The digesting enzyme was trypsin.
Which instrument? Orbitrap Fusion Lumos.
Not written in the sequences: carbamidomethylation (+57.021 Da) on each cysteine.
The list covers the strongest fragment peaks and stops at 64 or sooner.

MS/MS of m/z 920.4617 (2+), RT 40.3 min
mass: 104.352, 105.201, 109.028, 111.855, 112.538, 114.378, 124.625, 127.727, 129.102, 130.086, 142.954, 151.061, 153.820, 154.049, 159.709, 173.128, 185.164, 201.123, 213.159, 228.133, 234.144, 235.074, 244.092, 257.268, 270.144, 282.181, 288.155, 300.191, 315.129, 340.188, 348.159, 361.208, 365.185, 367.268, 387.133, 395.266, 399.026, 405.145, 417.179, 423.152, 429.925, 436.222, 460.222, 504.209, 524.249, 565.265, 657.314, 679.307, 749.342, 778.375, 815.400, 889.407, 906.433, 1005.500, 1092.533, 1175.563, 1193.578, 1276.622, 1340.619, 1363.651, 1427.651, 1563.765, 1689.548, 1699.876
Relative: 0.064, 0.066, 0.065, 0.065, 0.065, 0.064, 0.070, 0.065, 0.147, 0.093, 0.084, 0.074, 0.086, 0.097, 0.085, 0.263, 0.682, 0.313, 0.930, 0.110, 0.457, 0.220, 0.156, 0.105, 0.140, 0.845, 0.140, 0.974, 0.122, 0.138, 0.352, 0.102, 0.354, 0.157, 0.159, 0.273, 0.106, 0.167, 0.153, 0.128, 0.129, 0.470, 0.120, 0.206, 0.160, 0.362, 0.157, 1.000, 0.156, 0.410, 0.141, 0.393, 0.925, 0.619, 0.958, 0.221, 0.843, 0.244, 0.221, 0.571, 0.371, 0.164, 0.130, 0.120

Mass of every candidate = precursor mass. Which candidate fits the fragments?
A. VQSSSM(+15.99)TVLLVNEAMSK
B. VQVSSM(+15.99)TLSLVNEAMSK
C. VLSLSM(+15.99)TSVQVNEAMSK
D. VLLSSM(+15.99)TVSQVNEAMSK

Pick C, VLSLSM(+15.99)TSVQVNEAMSK.

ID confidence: secure, 99%
Annotated peaks: y1-H2O (129.10); y1-NH3 (130.09); int(LS-CO) (173.13); a2 (185.16); int(LS) (201.12); b2 (213.16); int(VQ) (228.13); y2 (234.14); int(SM(+15.99)) (235.07); int(NE) (244.09); int(SLS-H2O) (270.14); b3-H2O (282.18); int(SLS) (288.16); b3 (300.19); int(NEA) (315.13); y3-NH3 (348.16); y3 (365.19); b4-H2O (395.27); int(SM(+15.99)TS) (423.15); y4 (436.22); y5 (565.27); y6 (679.31); y7 (778.38); y8-NH3 (889.41); y8 (906.43); y9 (1005.50); y10 (1092.53); y11-H2O (1175.56); y11 (1193.58); y12-CH4SO (1276.62); y12 (1340.62); y13-CH4SO (1363.65); y13 (1427.65); y15-CH4SO (1563.77)